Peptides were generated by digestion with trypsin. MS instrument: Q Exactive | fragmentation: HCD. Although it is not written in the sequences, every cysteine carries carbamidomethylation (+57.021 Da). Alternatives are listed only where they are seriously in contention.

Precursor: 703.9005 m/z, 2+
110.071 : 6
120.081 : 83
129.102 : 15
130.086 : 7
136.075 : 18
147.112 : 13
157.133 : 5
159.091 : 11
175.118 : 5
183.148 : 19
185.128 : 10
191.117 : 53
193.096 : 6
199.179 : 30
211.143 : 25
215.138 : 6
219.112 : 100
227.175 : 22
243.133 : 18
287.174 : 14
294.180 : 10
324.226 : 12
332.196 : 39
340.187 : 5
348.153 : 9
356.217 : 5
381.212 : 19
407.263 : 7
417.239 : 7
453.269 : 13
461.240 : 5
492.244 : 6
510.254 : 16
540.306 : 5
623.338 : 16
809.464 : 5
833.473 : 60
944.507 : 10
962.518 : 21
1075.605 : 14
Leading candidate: FALLEPIIESFK
ID confidence: secure
PTMs: none | Calculated monoisotopic mass: 1405.7857 Da | Bonds covered: 9 of 11 | Precursor neutral mass: 1405.786 Da
Fragment matches:
b2	219.112
F immonium	120.081
y7	833.473
a2	191.117
b3	332.196
LL-CO internal	199.179
PI internal	211.143
LL internal	227.175
y8	962.518
PI-CO internal	183.148
y3	381.212
LE internal	243.133
y5	623.338
y4	510.254
y1-H2O	129.102
y9	1075.605
y1	147.112
LLEP internal	453.269
PII internal	324.226
y8-H2O	944.507
AL internal	185.128
y2	294.180
y7++	417.239
y1-NH3	130.086
LE-CO internal	215.138
y4-H2O	492.244
AL-CO internal	157.133
LEP internal	340.187
LLE internal	356.217